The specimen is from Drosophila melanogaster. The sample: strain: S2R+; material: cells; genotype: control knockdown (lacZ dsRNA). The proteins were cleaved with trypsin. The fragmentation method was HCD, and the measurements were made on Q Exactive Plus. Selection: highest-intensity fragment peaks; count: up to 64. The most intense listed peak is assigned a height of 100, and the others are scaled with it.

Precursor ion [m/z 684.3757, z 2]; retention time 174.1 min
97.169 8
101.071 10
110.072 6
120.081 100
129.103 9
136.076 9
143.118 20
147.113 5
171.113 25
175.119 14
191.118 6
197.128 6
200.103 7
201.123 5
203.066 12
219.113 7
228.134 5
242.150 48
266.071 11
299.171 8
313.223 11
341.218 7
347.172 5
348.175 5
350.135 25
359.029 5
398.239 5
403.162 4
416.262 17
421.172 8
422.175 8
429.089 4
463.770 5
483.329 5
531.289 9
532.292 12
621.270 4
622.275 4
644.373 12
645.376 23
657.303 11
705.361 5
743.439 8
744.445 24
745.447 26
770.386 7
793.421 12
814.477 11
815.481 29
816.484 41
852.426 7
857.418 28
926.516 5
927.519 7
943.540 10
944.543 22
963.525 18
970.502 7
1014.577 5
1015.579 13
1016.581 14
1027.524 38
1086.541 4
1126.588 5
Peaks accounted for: 120.081 = immonium F, 143.118 = a2, 171.113 = b2, 175.119 = y1, 228.134 = int(AVG), 242.150 = b3, 313.223 = a4, 341.218 = b4, 398.239 = b5, 657.303 = y5, 770.386 = y6, 793.421 = y7-CH4SO, 857.418 = y7, 963.525 = y9-CH4SO, 970.502 = y8, 1027.524 = y9, 1126.588 = y10
Best candidate: GLAVGISLTM[Oxidation]FSR
Probability: 0.90
Modifications: oxidation on M10; Molecular formula: C60H102N16O18S; Cleavages seen: 8 of 12; Species: Drosophila melanogaster; Observed mass: 1366.737 Da